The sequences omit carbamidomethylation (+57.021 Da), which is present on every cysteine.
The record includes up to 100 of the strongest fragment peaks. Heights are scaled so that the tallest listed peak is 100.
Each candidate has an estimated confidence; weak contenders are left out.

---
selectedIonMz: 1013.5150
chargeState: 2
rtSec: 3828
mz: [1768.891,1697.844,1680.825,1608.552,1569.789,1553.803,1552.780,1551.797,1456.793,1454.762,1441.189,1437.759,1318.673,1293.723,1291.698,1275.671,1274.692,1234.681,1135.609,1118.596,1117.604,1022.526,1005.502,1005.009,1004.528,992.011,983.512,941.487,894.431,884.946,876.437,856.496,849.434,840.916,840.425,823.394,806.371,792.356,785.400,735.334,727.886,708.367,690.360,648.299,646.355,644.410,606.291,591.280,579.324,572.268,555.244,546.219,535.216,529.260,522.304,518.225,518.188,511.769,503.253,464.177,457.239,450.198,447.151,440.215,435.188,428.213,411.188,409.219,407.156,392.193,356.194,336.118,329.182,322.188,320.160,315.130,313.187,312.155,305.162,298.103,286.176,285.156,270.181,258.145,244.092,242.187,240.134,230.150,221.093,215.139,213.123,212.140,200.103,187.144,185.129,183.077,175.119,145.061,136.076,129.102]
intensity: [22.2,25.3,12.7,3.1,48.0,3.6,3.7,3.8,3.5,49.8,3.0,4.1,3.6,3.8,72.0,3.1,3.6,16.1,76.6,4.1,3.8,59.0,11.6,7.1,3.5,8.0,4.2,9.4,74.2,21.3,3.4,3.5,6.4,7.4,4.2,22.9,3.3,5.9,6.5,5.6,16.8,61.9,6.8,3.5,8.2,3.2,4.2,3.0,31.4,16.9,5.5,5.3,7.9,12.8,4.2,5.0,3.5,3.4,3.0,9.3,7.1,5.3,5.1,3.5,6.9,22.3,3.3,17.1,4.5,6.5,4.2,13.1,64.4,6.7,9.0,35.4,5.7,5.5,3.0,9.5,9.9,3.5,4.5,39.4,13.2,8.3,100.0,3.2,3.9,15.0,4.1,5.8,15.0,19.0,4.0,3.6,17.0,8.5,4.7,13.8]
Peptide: [Carbamyl]-TIAQDYGVLKADEGISFR
Confidence: 0.99
PTMs: carbamylation on the N-terminus; Formula: C89H140N24O30; Error: -0.6 ppm; Share of listed intensity explained: 84%; Protein: Peroxiredoxin-1 (PRDX1, Q06830); Precursor neutral mass: 2025.015 Da; Residues the ladder does not order: none
Annotation: 240.134 -> b2-H2O, 1135.609 -> y10, 894.431 -> y8, 1291.698 -> y12, 329.182 -> b3, 708.367 -> y6, 1022.526 -> y9, 1454.762 -> y13, 1569.789 -> y14, 258.145 -> b2, 315.130 -> int(AQD), 579.324 -> y5, 1697.844 -> y15, 823.394 -> y7, 428.213 -> int(IAQD), 1768.891 -> y16, 884.946 -> y16²⁺, 409.219 -> y3, 175.119 -> y1, 572.268 -> b5, 727.886 -> y13²⁺, 1234.681 -> y11, 200.103 -> int(AQ), 244.092 -> int(QD), 336.118 -> int(DYG), 1680.825 -> y15-NH3, 1005.502 -> y9-NH3, 941.487 -> y17²⁺, 464.177 -> int(QDYG), 320.160 -> int(YGV), 145.061 -> b1, 242.187 -> int(LK), 646.355 -> y12²⁺, 840.916 -> y15-NH3²⁺, 457.239 -> b4, 1005.009 -> precursor-NH3²⁺, 435.188 -> int(DYGV), 690.360 -> y6-H2O, 322.188 -> y2, 392.193 -> y3-NH3, 785.400 -> y14²⁺, 849.434 -> y15²⁺, 792.356 -> b7, 313.187 -> int(IAQ), 735.334 -> b6, 555.244 -> b5-NH3, 136.076 -> imm. Y, 270.181 -> int(GVL), 407.156 -> int(QDY), 840.425 -> y15-H2O²⁺, 522.304 -> y4, 185.129 -> int(IA), 221.093 -> int(YG), 1117.604 -> y10-H2O, 1318.673 -> b12, 440.215 -> b4-NH3, 511.769 -> y9²⁺, 806.371 -> y7-NH3, 230.150 -> a2, 503.253 -> y9-NH3²⁺, 305.162 -> y2-NH3

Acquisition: The material is from Homo sapiens. The digest was prepared with trypsin. Ions fragmented via HCD.